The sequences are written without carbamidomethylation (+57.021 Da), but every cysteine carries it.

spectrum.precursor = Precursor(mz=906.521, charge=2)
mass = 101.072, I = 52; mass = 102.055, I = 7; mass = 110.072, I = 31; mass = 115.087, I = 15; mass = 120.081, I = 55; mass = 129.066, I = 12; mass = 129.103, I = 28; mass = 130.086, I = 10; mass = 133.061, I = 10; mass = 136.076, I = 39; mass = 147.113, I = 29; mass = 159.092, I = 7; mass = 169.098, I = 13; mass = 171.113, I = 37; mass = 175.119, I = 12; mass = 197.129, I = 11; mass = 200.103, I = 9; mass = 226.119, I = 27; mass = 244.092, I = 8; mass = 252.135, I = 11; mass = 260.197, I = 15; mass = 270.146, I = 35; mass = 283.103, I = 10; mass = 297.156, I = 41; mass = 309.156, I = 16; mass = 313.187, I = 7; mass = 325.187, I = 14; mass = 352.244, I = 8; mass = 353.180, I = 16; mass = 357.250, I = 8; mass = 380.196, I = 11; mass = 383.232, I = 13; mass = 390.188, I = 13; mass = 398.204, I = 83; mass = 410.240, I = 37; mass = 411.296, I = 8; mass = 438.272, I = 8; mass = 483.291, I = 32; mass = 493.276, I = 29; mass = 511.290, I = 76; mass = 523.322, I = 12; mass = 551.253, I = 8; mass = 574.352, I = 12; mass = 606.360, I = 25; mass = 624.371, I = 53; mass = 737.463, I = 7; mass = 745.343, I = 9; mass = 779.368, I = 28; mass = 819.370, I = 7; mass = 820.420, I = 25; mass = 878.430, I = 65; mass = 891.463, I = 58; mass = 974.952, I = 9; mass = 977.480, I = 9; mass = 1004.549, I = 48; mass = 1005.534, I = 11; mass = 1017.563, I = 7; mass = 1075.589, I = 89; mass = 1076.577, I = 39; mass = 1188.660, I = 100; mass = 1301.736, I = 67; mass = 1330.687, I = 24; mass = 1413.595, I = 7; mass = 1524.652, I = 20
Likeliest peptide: TPQALLIALAMDQSLVK
Confidence: very high
Formula: C81H142N20O24S; Intensity explained: 63%; Cleavages seen: 9 of 16; Species: Trypanosoma brucei; Order not shown by the fragments: T1-A4, M11-D12, Q13-V16
Assigned peaks:
mass = 101.072, I = 52, ion = immonium Q; mass = 102.055, I = 7, ion = unknown; mass = 110.072, I = 31, ion = unknown; mass = 115.087, I = 15, ion = unknown; mass = 120.081, I = 55, ion = unknown; mass = 129.066, I = 12, ion = unknown; mass = 129.103, I = 28, ion = y1-H2O; mass = 130.086, I = 10, ion = y1-NH3; mass = 133.061, I = 10, ion = unknown; mass = 136.076, I = 39, ion = unknown; mass = 147.113, I = 29, ion = y1; mass = 159.092, I = 7, ion = unknown; mass = 169.098, I = 13, ion = unknown; mass = 171.113, I = 37, ion = a2; mass = 175.119, I = 12, ion = unknown; mass = 197.129, I = 11, ion = unknown; mass = 200.103, I = 9, ion = int QA; mass = 226.119, I = 27, ion = int PQ; mass = 244.092, I = 8, ion = int DQ; mass = 252.135, I = 11, ion = unknown; mass = 260.197, I = 15, ion = unknown; mass = 270.146, I = 35, ion = unknown; mass = 283.103, I = 10, ion = unknown; mass = 297.156, I = 41, ion = int PQA; mass = 309.156, I = 16, ion = b3-H2O; mass = 313.187, I = 7, ion = int QAL; mass = 325.187, I = 14, ion = unknown; mass = 352.244, I = 8, ion = unknown; mass = 353.180, I = 16, ion = unknown; mass = 357.250, I = 8, ion = unknown; mass = 380.196, I = 11, ion = b4-H2O; mass = 383.232, I = 13, ion = unknown; mass = 390.188, I = 13, ion = unknown; mass = 398.204, I = 83, ion = b4; mass = 410.240, I = 37, ion = int PQAL; mass = 411.296, I = 8, ion = int ALLI; mass = 438.272, I = 8, ion = unknown; mass = 483.291, I = 32, ion = a5; mass = 493.276, I = 29, ion = b5-H2O; mass = 511.290, I = 76, ion = b5; mass = 523.322, I = 12, ion = int PQALL; mass = 551.253, I = 8, ion = unknown; mass = 574.352, I = 12, ion = y5; mass = 606.360, I = 25, ion = b6-H2O; mass = 624.371, I = 53, ion = b6; mass = 737.463, I = 7, ion = b7; mass = 745.343, I = 9, ion = unknown; mass = 779.368, I = 28, ion = unknown; mass = 819.370, I = 7, ion = unknown; mass = 820.420, I = 25, ion = y7; mass = 878.430, I = 65, ion = unknown; mass = 891.463, I = 58, ion = y8; mass = 974.952, I = 9, ion = unknown; mass = 977.480, I = 9, ion = unknown; mass = 1004.549, I = 48, ion = y9; mass = 1005.534, I = 11, ion = unknown; mass = 1017.563, I = 7, ion = unknown; mass = 1075.589, I = 89, ion = y10; mass = 1076.577, I = 39, ion = unknown; mass = 1188.660, I = 100, ion = y11; mass = 1301.736, I = 67, ion = y12; mass = 1330.687, I = 24, ion = unknown; mass = 1413.595, I = 7, ion = unknown; mass = 1524.652, I = 20, ion = unknown

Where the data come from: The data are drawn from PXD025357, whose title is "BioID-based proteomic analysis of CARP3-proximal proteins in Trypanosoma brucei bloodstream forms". Taxonomy: Trypanosoma brucei. Sample conditions: material: cells; time: bloodstream form. Proteins were proteolysed with trypsin. Acquisition instrument: Q Exactive. Peaks come from MaxQuant's processed lists, in which most multiply charged fragments are given as 1+.